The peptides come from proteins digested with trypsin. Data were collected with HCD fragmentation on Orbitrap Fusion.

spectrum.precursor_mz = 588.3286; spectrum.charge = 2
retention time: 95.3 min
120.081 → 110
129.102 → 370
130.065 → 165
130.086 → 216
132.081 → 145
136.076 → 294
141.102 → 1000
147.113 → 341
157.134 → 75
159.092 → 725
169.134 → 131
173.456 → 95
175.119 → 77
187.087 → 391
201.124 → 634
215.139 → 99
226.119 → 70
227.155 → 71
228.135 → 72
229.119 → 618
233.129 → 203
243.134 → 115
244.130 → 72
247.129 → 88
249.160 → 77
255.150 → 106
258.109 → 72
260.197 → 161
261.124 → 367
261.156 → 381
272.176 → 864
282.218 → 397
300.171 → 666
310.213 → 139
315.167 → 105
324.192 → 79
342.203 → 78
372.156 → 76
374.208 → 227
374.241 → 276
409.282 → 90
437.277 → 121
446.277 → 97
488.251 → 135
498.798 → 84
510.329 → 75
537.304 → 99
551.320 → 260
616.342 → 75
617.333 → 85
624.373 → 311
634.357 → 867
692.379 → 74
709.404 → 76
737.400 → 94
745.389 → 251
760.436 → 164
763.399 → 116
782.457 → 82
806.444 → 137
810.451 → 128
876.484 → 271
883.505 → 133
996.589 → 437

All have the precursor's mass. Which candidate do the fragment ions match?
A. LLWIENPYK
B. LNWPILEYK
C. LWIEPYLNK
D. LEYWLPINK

Option C, LWIEPYLNK. The number of matched b and y ions is 2 for A, 2 for B, 8 for C and 4 for D.

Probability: 99%
Fragment assignments:
| m/z | ion |
|---|---|
| 129.102 | y1-H2O |
| 130.086 | y1-NH3 |
| 136.076 | imm Y |
| 147.113 | y1 |
| 159.092 | imm W |
| 244.130 | y2-NH3 |
| 261.156 | y2 |
| 272.176 | a2 |
| 300.171 | b2 |
| 374.208 | internal PYL |
| 374.241 | y3 |
| 488.251 | internal PYLN |
| 537.304 | y4 |
| 617.333 | y5-NH3 |
| 634.357 | y5 |
| 745.389 | y6-H2O |
| 763.399 | y6 |
| 876.484 | y7 |